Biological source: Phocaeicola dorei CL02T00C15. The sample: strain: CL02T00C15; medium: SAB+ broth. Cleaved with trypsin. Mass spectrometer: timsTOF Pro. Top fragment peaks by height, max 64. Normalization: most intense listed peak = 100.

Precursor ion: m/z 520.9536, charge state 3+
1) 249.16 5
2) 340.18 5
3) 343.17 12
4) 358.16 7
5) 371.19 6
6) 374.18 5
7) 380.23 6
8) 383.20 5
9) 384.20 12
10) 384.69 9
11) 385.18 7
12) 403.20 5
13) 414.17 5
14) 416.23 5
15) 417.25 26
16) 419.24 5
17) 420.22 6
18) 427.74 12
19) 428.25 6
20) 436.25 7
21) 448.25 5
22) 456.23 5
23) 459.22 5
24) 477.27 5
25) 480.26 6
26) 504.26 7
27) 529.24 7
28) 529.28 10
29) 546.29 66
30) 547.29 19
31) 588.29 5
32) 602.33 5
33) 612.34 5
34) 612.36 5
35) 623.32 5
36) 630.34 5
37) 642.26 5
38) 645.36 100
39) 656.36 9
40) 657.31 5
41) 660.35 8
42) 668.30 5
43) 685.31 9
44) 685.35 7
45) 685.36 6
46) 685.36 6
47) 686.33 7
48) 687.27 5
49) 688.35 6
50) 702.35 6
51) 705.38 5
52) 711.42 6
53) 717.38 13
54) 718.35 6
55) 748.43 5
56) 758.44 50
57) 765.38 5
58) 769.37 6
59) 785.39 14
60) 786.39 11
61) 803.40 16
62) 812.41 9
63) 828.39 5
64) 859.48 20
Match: QKYPNATIVEIER, probability 99%
PTMs: none; Molecular formula: C69H113N19O22; Monoisotopic mass: 1559.8308 Da; Error: +5.3 ppm; Explained intensity: 50%; Backbone bonds with an ion: 6 of 12; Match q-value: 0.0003; Observed mass: 1559.839 Da
Fragment matches: 343.17 b6-NH3++ | 403.20 b3-NH3 | 417.25 y3 | 420.22 b3 | 546.29 y4 | 645.36 y5 | 685.36 b12-NH3++ | 702.35 b6 | 758.44 y6 | 785.39 b7-H2O | 786.39 b7-NH3 | 803.40 b7 | 859.48 y7